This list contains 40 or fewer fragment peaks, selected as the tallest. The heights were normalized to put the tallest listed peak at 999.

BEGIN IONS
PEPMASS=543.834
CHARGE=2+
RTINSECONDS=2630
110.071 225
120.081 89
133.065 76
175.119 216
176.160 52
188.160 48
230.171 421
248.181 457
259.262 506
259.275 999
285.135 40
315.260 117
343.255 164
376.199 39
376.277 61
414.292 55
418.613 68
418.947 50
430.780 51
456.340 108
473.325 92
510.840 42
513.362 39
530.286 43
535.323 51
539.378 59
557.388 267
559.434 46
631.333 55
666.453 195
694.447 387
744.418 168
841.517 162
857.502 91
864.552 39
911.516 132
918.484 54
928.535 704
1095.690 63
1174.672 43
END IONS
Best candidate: [TMT6plex]-LLTHFAR
Reliability: near certain
Not ruled out: none close
Mods: a TMT 6/10/11-plex tag on the N-terminus; Elemental formula: C48[13C]4H84N13[15N]O11; Monoisotopic mass: 1085.6549 Da; Bond coverage: 6 of 6; From protein: Surfactin synthase subunit 1 (srfAA, P27206); Location: 1457-1463; Measured neutral mass: 1085.653 Da; Order not shown by the fragments: none
Labelled peaks: y1 +R (175.119); y4 +HFA (530.286); y5 +T (631.333); y6 +L (744.418); b1 +[TMT6plex]-L (343.255); b2 +L (456.340); b3 +T (557.388); b4 +H (694.447); b5 +F (841.517); y3-17 (376.199); b3-18 (539.378); a1 (315.260); a4 (666.453); p-17^2 (535.323); imm(H) (110.071); imm(F) (120.081); tag ion (230.171)

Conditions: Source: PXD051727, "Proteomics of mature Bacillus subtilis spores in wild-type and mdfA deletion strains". Organism(s): Bacillus subtilis PY79. The sample: strain: PY79; material: mature spores; extract: high pH reversed-phase peptide fraction; fraction: 8. Proteins were subjected to digestion with trypsin. For these measurements the instrument was Orbitrap Fusion.